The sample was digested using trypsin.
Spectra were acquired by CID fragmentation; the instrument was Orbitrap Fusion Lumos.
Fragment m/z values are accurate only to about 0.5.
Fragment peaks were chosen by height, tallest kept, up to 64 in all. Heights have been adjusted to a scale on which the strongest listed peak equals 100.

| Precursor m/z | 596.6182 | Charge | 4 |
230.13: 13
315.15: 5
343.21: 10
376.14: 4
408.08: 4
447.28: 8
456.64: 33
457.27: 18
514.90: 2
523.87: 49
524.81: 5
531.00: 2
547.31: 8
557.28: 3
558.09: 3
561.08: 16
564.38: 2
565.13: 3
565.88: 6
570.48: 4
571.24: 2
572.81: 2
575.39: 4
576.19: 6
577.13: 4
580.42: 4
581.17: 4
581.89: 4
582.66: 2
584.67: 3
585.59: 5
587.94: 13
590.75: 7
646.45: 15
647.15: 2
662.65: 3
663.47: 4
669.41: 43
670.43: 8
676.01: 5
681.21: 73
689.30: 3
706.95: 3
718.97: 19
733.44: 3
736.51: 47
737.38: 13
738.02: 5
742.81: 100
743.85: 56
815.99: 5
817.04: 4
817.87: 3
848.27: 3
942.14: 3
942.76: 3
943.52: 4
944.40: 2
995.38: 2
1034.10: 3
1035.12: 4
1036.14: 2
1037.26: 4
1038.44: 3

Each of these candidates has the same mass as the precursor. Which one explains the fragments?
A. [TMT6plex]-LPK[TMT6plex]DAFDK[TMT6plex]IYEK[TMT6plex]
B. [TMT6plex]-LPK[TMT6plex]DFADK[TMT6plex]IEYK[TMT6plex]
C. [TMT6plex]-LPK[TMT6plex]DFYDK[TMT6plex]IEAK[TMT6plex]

Selected: C, [TMT6plex]-LPK[TMT6plex]DFYDK[TMT6plex]IEAK[TMT6plex]. Count of matched b and y ions: 8 for A, 9 for B and 16 for C.

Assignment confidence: confident, 99%
Fragment ions:
315.15 → a1
343.21 → b1
376.14 → y1
447.28 → y2
456.64 → b4 2+
523.87 → y5 2+ or y9-H2O 3+
576.19 → y3
646.45 → b10 3+
669.41 → b7 2+
681.21 → y11 3+
689.30 → y4
736.51 → y8 2+